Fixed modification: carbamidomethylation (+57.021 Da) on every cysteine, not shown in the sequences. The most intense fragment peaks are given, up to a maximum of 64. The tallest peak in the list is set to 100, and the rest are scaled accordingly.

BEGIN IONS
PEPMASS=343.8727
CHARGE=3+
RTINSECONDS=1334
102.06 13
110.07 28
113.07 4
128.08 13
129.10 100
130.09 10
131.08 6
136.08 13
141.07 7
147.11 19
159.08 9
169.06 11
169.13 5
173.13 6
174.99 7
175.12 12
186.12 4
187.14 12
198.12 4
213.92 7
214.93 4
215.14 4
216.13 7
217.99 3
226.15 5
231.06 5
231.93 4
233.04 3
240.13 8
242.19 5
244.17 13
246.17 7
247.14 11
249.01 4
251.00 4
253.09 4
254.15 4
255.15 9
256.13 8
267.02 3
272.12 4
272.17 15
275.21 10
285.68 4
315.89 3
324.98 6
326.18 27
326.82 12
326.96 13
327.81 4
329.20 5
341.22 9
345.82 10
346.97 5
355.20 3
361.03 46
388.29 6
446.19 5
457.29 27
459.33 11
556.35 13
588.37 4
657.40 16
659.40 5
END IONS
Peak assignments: 131.08 a2; 141.07 b2-H2O; 159.08 b2; 175.12 y1; 255.15 y2-NH3; 272.17 y2; 329.20 y6(2+); 355.20 b4-H2O; 457.29 y4; 556.35 y5; 657.40 y6
Proposed peptide: TGTLTVGKPR (prob. 99%)
Theoretical neutral mass: 1028.5978 Da
Precursor mass error: -1.5 ppm
Share of listed intensity explained: 18%
Bonds covered: 6 of 9

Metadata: Protease used: trypsin. The measurements used Q Exactive HF as the mass spectrometer and HCD for fragmentation.